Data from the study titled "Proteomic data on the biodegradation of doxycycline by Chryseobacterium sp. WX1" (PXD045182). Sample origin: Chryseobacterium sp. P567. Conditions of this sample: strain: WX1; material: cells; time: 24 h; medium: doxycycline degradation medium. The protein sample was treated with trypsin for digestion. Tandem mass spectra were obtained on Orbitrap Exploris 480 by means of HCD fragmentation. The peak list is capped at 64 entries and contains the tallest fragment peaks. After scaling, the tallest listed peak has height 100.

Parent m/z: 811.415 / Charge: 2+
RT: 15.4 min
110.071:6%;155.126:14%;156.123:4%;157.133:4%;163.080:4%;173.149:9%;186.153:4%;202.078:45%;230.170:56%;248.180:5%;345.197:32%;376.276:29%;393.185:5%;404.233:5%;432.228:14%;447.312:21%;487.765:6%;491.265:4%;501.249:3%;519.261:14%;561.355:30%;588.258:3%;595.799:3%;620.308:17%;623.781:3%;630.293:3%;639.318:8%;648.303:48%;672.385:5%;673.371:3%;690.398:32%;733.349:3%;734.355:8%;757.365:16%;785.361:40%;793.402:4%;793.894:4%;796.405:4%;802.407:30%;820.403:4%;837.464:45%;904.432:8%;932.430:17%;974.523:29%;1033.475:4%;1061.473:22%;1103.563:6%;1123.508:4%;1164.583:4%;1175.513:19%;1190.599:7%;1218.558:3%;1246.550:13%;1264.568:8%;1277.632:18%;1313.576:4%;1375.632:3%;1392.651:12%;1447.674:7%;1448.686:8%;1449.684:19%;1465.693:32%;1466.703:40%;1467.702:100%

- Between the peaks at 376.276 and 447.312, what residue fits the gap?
  The two peaks differ by 71.036; this matches alanine (A), residue mass 71.037.

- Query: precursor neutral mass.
  Multiplying (m/z − 1.00728) by 2 gives a neutral mass of 1620.815 Da.

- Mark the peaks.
  376.276: y(1)+ +K[TMT6plex], 447.312: y(2)+ +A, 561.355: y(3)+ +N, 690.398: y(4)+ +E, 837.464: y(5)+ +F, 974.523: y(6)+ +H, 487.765: y(6)++, 1103.563: y(7)+ +E, 1190.599: y(8)+ +S, 595.799: y(8)++, 1277.632: y(9)+ +S, 639.318: y(9)++, 345.197: b(1)+ +[TMT6plex]-D, 432.228: b(2)+ +S, 519.261: b(3)+ +S, 648.303: b(4)+ +E, 785.361: b(5)+ +H, 393.185: b(5)++, 932.430: b(6)+ +F, 1061.473: b(7)+ +E, 1175.513: b(8)+ +N, 588.258: b(8)++, 1246.550: b(9)+ +A, 623.781: b(9)++, 672.385: y(4)-H2O+, 673.371: y(4)-NH3+, 501.249: b(3)-H2O+, 630.293: b(4)-H2O+, 404.233: a(2)+, 491.265: a(3)+, 620.308: a(4)+, 757.365: a(5)+, 904.432: a(6)+, 1033.475: a(7)+, 1218.558: a(9)+, 802.407: p-H2O++, 110.071: H immonium, 230.170: cleaved tag

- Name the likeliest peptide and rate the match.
  [TMT6plex]-DSSEHFENAK[TMT6plex] (99%)

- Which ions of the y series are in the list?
  y1, y2, y3, y4, y5, y6, y7, y8 and y9.

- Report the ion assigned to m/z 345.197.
  For m/z 345.197, the assignment is b(1)+: the first residue (D), charge 1+.